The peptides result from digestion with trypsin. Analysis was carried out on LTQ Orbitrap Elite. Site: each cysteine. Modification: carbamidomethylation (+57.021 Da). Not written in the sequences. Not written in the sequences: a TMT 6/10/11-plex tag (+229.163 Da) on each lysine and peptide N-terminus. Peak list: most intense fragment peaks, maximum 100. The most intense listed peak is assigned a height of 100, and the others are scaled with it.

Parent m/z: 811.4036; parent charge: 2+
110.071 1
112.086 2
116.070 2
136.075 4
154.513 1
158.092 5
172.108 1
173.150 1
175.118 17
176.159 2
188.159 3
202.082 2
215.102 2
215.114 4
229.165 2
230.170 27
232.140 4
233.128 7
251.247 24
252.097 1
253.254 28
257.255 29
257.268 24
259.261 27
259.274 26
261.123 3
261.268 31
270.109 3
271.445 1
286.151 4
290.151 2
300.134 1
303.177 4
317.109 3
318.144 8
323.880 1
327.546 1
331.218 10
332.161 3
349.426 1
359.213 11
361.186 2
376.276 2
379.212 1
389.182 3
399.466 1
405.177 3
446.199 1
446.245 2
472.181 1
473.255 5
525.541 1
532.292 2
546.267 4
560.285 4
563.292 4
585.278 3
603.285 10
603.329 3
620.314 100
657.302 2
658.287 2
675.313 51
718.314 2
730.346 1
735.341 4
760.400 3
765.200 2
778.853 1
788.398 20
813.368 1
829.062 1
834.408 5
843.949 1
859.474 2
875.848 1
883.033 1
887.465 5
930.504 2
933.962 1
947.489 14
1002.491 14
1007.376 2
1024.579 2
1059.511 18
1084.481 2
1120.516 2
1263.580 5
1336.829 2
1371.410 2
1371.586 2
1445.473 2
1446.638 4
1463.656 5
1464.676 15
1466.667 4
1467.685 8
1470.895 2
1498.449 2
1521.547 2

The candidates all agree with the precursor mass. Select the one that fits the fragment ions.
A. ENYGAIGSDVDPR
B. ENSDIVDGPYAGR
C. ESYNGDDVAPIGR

Select B (ENSDIVDGPYAGR).

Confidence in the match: 99%
Explained peaks: 175.118 -> y1, 232.140 -> y2, 303.177 -> y3, 563.292 -> y5, 620.314 -> y6, 735.341 -> y7, 834.408 -> y8, 947.489 -> y9, 359.213 -> b1, 473.255 -> b2, 560.285 -> b3, 675.313 -> b4, 788.398 -> b5, 887.465 -> b6, 1002.491 -> b7, 1059.511 -> b8, 158.092 -> y1-NH3, 215.114 -> y2-NH3, 286.151 -> y3-NH3, 546.267 -> y5-NH3, 603.285 -> y6-NH3, 718.314 -> y7-NH3, 657.302 -> b4-H2O, 658.287 -> b4-NH3, 331.218 -> a1, 532.292 -> a3, 760.400 -> a5, 859.474 -> a6, 202.082 -> int. NS, 215.102 -> int. VD, 233.128 -> int. PY-CO, 261.123 -> int. PY, 270.109 -> int. DGP, 317.109 -> int. NSD, 318.144 -> int. GPY, 332.161 -> int. PYA, 389.182 -> int. GPYA, 112.086 -> imm(R-NH3), 136.075 -> imm(Y), 230.170 -> whole tag